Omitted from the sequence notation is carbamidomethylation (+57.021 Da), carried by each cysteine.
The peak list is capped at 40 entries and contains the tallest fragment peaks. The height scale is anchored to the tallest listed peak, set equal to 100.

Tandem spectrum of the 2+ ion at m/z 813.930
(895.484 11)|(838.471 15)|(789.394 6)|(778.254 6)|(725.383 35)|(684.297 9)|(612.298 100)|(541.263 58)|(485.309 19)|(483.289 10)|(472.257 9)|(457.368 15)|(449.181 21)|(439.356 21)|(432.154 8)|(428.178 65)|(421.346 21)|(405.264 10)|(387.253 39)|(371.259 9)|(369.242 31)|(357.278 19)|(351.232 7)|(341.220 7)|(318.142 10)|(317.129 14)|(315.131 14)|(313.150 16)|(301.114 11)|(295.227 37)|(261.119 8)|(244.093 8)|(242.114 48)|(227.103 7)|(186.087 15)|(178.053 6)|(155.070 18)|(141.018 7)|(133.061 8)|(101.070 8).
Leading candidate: [Acetyl]-AQADIALIGLAVMGQN
Match probability: 99%
Not ruled out: none found
Elemental formula: C70H119N19O23S
Monoisotopic mass: 1625.8447 Da
Share of listed intensity explained: 62%
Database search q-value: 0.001
Species: Mus musculus
Residues whose order the peaks leave open: A1-Q2, L10-V12
Fragment assignments:
101.070	Q immonium
133.061	y1
186.087	int. GQ
242.114	b2
244.093	y2-NH3
261.119	y2
301.114	y3-NH3
313.150	b3
315.131	int. QAD
317.129	int. MGQ
318.142	y3
341.220	int. GLAV
428.178	b4
432.154	y4-NH3
449.181	y4
541.263	b5
612.298	b6
725.383	b7
789.394	y8
838.471	b8
895.484	b9

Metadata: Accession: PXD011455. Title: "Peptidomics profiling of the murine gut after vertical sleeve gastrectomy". The sample derives from Mus musculus. Sample conditions: extract: 80% acetonitrile supernatant, HLB solid phase extraction, reduced and alkylated peptides. The peptides went into the measurement without being digested by a protease. The instrument was Q Exactive.